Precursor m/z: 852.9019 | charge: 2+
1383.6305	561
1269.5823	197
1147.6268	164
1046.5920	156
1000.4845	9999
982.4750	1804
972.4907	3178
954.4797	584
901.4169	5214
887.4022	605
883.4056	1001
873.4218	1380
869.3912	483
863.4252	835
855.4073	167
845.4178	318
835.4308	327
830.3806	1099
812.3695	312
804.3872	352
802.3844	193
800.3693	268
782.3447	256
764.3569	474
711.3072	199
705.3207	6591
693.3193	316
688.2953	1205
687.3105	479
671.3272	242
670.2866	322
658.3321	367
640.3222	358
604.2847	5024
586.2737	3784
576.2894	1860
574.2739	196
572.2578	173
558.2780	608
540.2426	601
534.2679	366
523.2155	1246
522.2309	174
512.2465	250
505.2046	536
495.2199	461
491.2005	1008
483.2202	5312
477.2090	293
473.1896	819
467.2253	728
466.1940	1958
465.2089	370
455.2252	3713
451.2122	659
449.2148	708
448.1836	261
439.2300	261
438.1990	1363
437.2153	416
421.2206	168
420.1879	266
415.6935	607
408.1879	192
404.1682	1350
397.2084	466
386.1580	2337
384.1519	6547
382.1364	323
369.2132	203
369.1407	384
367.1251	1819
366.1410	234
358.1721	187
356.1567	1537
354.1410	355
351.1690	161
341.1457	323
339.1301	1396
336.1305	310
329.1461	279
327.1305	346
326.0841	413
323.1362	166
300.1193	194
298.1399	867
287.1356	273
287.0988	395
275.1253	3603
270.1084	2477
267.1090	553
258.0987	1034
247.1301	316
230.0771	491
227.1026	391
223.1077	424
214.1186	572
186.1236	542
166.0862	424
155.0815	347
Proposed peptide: HHESLPEAVPGDNVGF (prob. 99%)
Chemical formula: C75H109N21O25
Calculated monoisotopic mass: 1703.7903 Da
Cleavages seen: 11 of 15
Protein: Elongation factor 1-alpha (eef-1A.1, P53013)
Neutral mass: 1703.789 Da
Termini: one end was not made by the enzyme
Residues whose order the peaks leave open: P6-E7, P10-D12
Ions assigned: 155.0815 [int PG]; 166.0862 [y1+]; 186.1236 [int NV-CO]; 214.1186 [int NV]; 223.1077 [y2+]; 227.1026 [int PE]; 230.0771 [int DN]; 247.1301 [a2+]; 267.1090 [int HE]; 270.1084 [int PGD]; 275.1253 [b2+]; 287.0988 [int GDN]; 298.1399 [int PEA]; 329.1461 [int DNV]; 336.1305 [int HES-H2O]; 354.1410 [int HES]; 384.1519 [int PGDN]; 386.1580 [b3-H2O+]; 397.2084 [int PEAV]; 404.1682 [b3+]; 451.2122 [b8++]; 467.2253 [int HESL]; 473.1896 [b4-H2O+]; 483.2202 [int PGDNV]; 491.2005 [b4+]; 540.2426 [int PGDNVG]; 576.2894 [a5+]; 586.2737 [b5-H2O+]; 604.2847 [b5+]; 687.3105 [y7-H2O+]; 688.2953 [y7-NH3+]; 705.3207 [y7+]; 802.3844 [a7+]; 804.3872 [y8+]; 812.3695 [b7-H2O+]; 830.3806 [b7+]; 873.4218 [a8+]; 883.4056 [b8-H2O+]; 901.4169 [b8+]; 972.4907 [a9+]; 982.4750 [b9-H2O+]; 1000.4845 [b9+]; 1269.5823 [b12+]; 1383.6305 [b13+]

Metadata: This one is from Caenorhabditis elegans. Conditions of this sample: strain: syp-4::ha(ie29); gfp::cosa-1(meIs8); genotype: HA-tagged SYP-4, GFP-tagged COSA-1; material: meiotic nuclei from germline; time: young adult (48 hours after L1); medium: peptone-enriched nematode growth medium with E. coli OP50; treatment: bait: anti-HA antibody (SYP-4::HA); extract: anti-HA immunoprecipitation, in-gel digestion. The digest was prepared with chymotrypsin.